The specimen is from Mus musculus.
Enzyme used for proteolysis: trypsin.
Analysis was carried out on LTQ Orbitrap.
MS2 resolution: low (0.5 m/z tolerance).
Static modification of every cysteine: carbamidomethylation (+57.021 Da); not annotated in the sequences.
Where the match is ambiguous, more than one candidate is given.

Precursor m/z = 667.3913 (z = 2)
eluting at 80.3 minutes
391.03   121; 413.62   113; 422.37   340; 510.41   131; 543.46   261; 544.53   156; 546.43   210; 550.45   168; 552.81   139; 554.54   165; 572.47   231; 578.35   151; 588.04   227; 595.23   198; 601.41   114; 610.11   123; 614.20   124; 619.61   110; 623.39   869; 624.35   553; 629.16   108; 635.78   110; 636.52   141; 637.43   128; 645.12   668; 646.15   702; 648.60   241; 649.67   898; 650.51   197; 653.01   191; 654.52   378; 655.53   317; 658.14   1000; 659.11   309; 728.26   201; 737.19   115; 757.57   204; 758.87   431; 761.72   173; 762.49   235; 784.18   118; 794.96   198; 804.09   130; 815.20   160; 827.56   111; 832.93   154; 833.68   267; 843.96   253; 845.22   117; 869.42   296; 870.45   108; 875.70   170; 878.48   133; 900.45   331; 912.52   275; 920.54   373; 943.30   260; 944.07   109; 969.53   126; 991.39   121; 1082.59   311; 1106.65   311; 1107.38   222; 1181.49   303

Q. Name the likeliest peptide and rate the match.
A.
  NLDASAVIQGLVK[+6.0201] (99%)

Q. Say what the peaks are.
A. 422.37 is y4, 550.45 is y5, 572.47 is b6, 658.14 is precursor-18^2, 762.49 is y7, 833.68 is y8, 912.52 is b9, 920.54 is y9, 969.53 is b10, 1082.59 is b11, 1106.65 is y11, 1181.49 is b12

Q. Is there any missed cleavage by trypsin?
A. No, none.